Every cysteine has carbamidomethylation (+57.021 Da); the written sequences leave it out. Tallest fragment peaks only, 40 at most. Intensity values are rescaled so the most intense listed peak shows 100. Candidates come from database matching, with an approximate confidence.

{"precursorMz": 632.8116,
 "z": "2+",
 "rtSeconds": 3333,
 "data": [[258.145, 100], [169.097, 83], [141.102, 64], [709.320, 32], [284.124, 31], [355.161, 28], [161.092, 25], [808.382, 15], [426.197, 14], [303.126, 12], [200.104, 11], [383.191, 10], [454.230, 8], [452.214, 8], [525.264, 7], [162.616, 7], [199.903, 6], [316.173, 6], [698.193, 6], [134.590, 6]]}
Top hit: APADAPADVAQPAA 0.99
Modified residues: none | Cleavages seen: 7 of 13 | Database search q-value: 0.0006 | Measured neutral mass: 1263.609 Da
What each peak is: 141.102 (a2), 161.092 (y2), 169.097 (b2), 200.104 (int(AQ)), 258.145 (y3), 284.124 (int(PAD)), 355.161 (b4), 383.191 (int(PADV)), 426.197 (b5), 452.214 (int(PADAP)), 454.230 (int(PADVA)), 709.320 (b8), 808.382 (b9)

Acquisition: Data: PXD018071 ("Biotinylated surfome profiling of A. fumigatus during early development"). The biological source of the sample is Aspergillus fumigatus CEA10. The sample: strain: CEA10; extract: SDS buffer extract. The digest was prepared with trypsin. Acquired on Q Exactive HF.